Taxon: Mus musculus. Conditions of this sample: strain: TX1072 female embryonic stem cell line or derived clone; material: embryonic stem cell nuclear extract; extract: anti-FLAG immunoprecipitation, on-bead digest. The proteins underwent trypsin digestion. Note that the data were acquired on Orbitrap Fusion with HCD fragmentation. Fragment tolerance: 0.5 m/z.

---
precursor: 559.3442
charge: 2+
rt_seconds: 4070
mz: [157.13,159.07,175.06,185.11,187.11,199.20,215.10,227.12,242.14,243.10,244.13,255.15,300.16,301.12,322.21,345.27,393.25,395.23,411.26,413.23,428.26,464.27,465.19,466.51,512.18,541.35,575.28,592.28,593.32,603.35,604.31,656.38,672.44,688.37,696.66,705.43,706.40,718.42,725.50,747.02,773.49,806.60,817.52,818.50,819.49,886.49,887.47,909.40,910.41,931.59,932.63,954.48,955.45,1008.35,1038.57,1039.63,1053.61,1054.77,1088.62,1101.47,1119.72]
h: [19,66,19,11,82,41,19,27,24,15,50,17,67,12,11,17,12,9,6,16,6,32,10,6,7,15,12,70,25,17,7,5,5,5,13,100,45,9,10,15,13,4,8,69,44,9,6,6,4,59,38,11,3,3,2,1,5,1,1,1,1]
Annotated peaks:
175.06 → y1 +R
322.21 → y2 +F
393.25 → y3 +A
464.27 → y4 +A
592.28 → y5 +Q
705.43 → y6 +I
818.50 → y7 +L
931.59 → y8 +L
466.51 → y8(2+)
187.11 → b2 +SV
300.16 → b3 +L
413.23 → b4 +L
725.50 → b7 +IQA
157.13 → y1-18
575.28 → y5-17
688.37 → y6-17
395.23 → b4-18
159.07 → a2
465.19 → y4 isotope
593.32 → y5 isotope
706.40 → y6 isotope
819.49 → y7 isotope
932.63 → y8 isotope
Likeliest peptide: SVLLIQAAFR
Probability correct: 0.90
Chemical formula: C52H88N14O13 | Explained intensity: 66% | Backbone bonds with an ion: 8 of 9